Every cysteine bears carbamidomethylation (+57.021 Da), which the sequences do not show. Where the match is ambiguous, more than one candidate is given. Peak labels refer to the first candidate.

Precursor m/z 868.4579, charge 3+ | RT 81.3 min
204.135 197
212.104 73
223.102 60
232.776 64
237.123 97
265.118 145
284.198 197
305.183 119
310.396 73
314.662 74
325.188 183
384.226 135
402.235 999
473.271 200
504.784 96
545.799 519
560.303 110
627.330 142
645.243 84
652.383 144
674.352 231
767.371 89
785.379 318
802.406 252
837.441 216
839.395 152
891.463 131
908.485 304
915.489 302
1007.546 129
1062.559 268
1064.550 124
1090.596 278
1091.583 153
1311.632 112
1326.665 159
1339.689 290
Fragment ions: y2 +GK = 204.135, y3 +T = 305.183, y4 +P = 402.235, y5 +A = 473.271, y6 +S = 560.303, y7 +N = 674.352, y8 +Q = 802.406, y9 +L = 915.489, y10 +F = 1062.559, y12 +TY = 1326.665, y17^2 = 891.463, y4-18 = 384.226, y8-17 = 785.379, internal-NP = 212.104, internal-TY-28 = 237.123, internal-TY = 265.118, internal-NPL = 325.188
Shortlist:
1. NRNPLLNVDAAVTYFLQNSAPTGK | 90%
Modifications: none; Chemical formula: C115H183N33O36; Precursor error: +0.6 ppm; Share of listed intensity explained: 54%; Cleavage: one end was not made by the enzyme

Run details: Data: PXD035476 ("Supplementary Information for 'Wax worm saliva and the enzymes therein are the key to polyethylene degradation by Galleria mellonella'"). This sample is of Galleria mellonella origin. The study asks whether wax worm (Galleria mellonella larva) saliva and its enzymes oxidize and depolymerize polyethylene. Saliva proteins were profiled by shotgun proteomics, and fractions from size exclusion and ion exchange chromatography were analysed to narrow down candidate oxidases. Sample conditions: material: saliva; time: larva; medium: beeswax. Protease for the digest: trypsin. Run on Q Exactive HF.